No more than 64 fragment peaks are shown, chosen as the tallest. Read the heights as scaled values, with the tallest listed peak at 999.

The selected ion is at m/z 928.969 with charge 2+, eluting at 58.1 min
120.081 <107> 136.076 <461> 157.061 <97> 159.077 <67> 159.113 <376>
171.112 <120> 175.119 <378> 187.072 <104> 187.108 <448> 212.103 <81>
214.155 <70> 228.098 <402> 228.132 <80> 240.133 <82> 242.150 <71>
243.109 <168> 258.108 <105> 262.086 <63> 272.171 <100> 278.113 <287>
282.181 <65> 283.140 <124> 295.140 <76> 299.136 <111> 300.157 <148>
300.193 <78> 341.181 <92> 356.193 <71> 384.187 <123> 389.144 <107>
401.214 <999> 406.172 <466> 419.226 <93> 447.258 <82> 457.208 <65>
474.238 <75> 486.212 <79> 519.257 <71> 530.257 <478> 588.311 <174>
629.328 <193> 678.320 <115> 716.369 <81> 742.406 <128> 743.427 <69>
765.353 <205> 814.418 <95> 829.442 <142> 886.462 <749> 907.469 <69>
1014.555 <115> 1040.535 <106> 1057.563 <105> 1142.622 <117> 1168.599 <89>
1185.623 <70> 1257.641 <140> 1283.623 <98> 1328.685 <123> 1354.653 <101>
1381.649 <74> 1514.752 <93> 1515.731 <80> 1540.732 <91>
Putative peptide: unknown
Precursor neutral mass: 1855.923 Da

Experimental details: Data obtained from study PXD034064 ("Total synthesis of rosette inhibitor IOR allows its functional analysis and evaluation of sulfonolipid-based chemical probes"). Cleaved with trypsin.